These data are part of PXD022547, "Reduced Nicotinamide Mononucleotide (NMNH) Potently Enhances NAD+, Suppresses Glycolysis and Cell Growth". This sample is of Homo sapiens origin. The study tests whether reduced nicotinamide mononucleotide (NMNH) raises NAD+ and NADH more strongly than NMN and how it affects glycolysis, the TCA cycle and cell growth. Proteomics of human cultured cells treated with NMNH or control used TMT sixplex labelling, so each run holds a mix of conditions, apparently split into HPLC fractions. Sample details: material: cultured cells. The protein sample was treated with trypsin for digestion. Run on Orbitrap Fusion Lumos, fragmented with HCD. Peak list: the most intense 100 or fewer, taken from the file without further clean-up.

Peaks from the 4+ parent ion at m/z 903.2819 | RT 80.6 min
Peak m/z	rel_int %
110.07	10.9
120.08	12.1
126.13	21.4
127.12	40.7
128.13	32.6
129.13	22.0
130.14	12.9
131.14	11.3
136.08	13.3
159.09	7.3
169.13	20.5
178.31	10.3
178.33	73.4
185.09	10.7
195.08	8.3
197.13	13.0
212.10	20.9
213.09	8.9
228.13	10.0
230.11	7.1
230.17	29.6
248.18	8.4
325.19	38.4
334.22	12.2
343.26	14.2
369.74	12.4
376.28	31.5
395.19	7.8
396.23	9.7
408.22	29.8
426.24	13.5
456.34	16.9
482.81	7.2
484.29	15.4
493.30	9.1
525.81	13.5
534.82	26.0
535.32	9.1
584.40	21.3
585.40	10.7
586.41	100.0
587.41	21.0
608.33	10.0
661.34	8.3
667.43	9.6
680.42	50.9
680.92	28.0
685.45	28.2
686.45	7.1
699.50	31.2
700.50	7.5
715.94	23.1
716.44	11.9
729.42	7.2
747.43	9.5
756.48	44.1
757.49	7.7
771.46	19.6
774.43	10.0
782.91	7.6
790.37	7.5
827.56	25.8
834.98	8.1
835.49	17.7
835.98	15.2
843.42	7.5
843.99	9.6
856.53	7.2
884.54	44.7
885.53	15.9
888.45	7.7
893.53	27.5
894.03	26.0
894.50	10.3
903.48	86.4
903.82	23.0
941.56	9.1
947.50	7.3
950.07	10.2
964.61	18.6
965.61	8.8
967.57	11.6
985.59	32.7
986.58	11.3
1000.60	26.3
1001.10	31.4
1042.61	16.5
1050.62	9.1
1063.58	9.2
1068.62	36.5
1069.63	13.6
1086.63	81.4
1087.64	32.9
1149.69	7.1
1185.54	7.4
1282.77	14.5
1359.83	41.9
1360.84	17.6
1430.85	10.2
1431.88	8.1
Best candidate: (+229.16)-IIQTAQTTPVQTVTIVQQAPLGQHQLPIK(+229.16)
Confidence in the match: 99%
Bond coverage: 20 of 28 | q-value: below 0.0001 | From protein: Forkhead box protein K2 (FOXK2, Q01167) | Protein positions: 545-573 | Stretches of unproven order: P9-V13, P20-L21, G22-Q23, P27-I28
Labelled peaks:
586.41: y(3)+
1086.63: b(8)+
680.42: y(10)++
884.54: b(6)+
756.48: b(5)+
1359.83: y(10)+
127.12: reporter ion
325.19: internal-PVQ
1068.62: b(8)-H2O+
1087.64: b(8)+ isotope
985.59: b(7)+
128.13: reporter ion
376.28: y(1)+
1001.10: y(16)++ isotope
699.50: y(4)+
230.17: intact tag
685.45: b(4)+
680.92: y(10)++ isotope
893.53: y(14)++
1000.60: y(16)++
894.03: y(14)++ isotope
827.56: y(5)+
715.94: y(11)++
129.13: reporter ion
126.13: reporter ion
584.40: b(3)+
587.41: y(3)+ isotope
212.10: internal-QT-H2O
169.13: internal-PV-CO
771.46: y(12)-NH3++
964.61: y(6)+
835.49: y(13)-NH3++
1360.84: y(10)+ isotope
456.34: b(2)+
343.26: b(1)+
1069.63: b(8)-H2O+ isotope
426.24: internal-TPVQ
197.13: internal-PV
130.14: reporter ion
716.44: y(11)++ isotope
967.57: b(7)-H2O+
131.14: reporter ion
110.07: immonium H
585.40: b(3)+ isotope
950.07: y(15)++
228.13: internal-VQ
396.23: internal-PLGQ
843.99: y(13)++
667.43: b(4)-H2O+
941.56: y(15)-NH3++
965.61: y(6)+ isotope
661.34: internal-PLGQHQ
700.50: y(4)+ isotope
482.81: y(6)++
686.45: b(4)+ isotope
1149.69: y(8)+
230.11: internal-QT